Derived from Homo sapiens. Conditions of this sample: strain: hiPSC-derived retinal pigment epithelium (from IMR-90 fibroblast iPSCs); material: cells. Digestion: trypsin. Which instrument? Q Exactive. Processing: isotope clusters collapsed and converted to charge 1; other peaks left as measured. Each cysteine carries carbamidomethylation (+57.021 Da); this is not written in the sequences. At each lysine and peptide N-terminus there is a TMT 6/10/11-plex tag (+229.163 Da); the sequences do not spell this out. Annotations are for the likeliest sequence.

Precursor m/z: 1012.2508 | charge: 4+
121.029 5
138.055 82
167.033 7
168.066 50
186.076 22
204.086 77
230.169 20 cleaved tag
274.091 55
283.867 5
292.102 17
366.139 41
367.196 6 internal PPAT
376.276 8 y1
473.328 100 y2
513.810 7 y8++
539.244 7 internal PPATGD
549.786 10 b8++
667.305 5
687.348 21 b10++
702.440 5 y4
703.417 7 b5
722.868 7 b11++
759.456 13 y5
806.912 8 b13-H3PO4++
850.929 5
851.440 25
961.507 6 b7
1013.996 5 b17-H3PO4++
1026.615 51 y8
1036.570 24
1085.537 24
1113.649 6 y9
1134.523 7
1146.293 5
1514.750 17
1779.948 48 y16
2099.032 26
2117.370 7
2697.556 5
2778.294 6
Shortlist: {"TSSVVEEHFQAS(ph)VSPTEAAPPATGDQSPGLGTQPK": "uncertain, 45%", "TSSVVEEHFQASVS(ph)PTEAAPPATGDQSPGLGTQPK": "uncertain, 40%"}
The fragments leave the site open.
Protein: Zinc finger ZZ-type and EF-hand domain-containing protein 1 (ZZEF1, O43149) | Residues: 1462-1496